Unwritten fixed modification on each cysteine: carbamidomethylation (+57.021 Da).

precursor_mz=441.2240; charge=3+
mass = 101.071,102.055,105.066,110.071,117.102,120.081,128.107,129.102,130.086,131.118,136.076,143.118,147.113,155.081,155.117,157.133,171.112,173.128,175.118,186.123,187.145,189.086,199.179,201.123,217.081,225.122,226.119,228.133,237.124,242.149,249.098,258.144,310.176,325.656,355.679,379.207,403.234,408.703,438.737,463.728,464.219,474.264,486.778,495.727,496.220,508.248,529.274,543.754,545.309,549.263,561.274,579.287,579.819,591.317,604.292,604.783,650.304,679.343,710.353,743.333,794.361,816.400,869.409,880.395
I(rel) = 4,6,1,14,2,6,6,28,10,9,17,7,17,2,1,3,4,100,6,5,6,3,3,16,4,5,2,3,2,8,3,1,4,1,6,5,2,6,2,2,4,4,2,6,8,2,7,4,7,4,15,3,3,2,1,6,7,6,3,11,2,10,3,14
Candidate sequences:
#1 SILQHGQM[Oxidation]TYK (99%)
Theoretical neutral mass: 1320.6496 Da | Bonds covered: 5 of 10 | Source protein: Trifunctional purine biosynthetic protein adenosine-3 (A0A7M7G3M4) | Protein positions: 433-443 | Residues the ladder does not order: S1-I2, L3-Q4, G6-T9
Ions assigned:
147.113: y1
310.176: y2
743.333: y6
880.395: y7
561.274: y9^2+
201.123: b2
129.102: y1-18
130.086: y1-17
679.343: y6-64
816.400: y7-64
495.727: y8-18^2+
496.220: y8-17^2+
529.274: y9-64^2+
173.128: a2
242.149: int. LQ
379.207: int. LQH
101.071: imm Q
110.071: imm H
136.076: imm Y

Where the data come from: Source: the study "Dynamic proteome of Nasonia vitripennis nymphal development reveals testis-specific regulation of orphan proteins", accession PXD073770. In terms of species, the sample is from Nasonia vitripennis. Protease used: trypsin. Data acquired on Q Exactive HF.